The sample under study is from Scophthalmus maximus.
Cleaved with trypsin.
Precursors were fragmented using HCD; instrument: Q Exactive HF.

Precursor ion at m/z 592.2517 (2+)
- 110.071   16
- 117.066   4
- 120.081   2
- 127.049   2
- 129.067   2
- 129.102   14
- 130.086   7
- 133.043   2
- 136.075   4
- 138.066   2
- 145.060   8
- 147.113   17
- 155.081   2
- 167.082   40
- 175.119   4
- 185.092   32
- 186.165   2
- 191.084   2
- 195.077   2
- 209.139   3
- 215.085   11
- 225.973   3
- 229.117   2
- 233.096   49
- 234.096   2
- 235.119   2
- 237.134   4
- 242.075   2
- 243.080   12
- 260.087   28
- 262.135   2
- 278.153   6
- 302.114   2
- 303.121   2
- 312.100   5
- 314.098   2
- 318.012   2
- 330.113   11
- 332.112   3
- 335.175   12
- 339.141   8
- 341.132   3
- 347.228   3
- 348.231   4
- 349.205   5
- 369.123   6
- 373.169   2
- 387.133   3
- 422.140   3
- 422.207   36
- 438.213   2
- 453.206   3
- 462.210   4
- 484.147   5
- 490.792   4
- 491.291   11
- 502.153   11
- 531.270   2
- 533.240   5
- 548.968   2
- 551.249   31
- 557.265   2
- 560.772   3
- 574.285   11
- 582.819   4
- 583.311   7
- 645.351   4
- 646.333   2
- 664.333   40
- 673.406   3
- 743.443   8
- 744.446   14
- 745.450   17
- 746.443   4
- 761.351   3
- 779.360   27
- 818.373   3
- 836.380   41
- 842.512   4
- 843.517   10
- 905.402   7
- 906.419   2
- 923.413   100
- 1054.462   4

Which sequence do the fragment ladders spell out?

The precursor is at m/z 592.2517, its charge is 2+, and its neutral mass is 1182.489 Da.

y fragments, read from the C-terminus, starting with one water and one proton (19.018):
y1 147.113: +128.095 = K
y2 278.153: +131.040 = M
y3 335.175: +57.022 = G
y4 422.207: +87.032 = S
y5 551.249: +129.042 = E
y6 664.333: +113.084 = L/I
y7 779.360: +115.027 = D
y8 836.380: +57.020 = G
y9 923.413: +87.033 = S
y10 1054.462: +131.049 = M
Intact peptide (MH+) less the final y ion: 129.03 = E

Sequence matched: EMSGDLESGMK (theoretical mass 1182.490 Da). Note that the steps do not separate L from I.

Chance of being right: 99%
Peak labels: y9+ at 923.413, a2+ at 233.096, y8+ at 836.380, y6+ at 664.333, y4+ at 422.207, y5+ at 551.249, internal SGD at 260.087, y7+ at 779.360, y1+ at 147.113, y1-H2O+ at 129.102, y3+ at 335.175, b2-H2O+ at 243.080, b3-H2O+ at 330.113, internal SG at 145.060, y1-NH3+ at 130.086, y9-H2O+ at 905.402, y2+ at 278.153, y5-H2O+ at 533.240, internal SG-CO at 117.066, y9++ at 462.210, y10+ at 1054.462, y9-H2O++ at 453.206, b4-H2O+ at 387.133, y8-H2O+ at 818.373, y7-H2O+ at 761.351, internal SGDL at 373.169, internal SGD-H2O at 242.075, internal SG-H2O at 127.049, internal DL at 229.117